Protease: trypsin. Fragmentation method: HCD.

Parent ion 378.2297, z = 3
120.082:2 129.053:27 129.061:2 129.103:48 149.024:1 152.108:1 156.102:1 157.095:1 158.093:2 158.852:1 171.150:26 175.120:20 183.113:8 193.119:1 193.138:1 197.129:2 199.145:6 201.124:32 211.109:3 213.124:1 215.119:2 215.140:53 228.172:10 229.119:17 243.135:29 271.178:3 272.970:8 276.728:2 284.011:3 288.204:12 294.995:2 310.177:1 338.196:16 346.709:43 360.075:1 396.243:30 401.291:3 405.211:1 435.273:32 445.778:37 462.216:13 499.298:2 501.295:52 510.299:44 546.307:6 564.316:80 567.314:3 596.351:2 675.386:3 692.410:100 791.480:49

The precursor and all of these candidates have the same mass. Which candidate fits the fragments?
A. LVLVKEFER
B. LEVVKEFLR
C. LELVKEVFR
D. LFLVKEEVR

Chosen: B (LEVVKEFLR). Matched b and y ions: 2 for A, 11 for B, 4 for C and 2 for D.

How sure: 0.99
Marked peaks:
ion	m/z
y5	692.410
y4	564.316
a2	215.140
y8-H2O^2	501.295
y6	791.480
y8^2	510.299
y5^2	346.709
y7^2	445.778
y3	435.273
int. EV-CO	201.124
y6^2	396.243
b2	243.135
int. VV-CO	171.150
y1	175.120
int. EV	229.119
y5-NH3^2	338.196
y2	288.204
int. VK	228.172
int. VV	199.145
y4-H2O	546.307
int. EV-H2O	211.109
y2-NH3	271.178
y5-NH3	675.386
immonium F	120.082
y1-NH3	158.093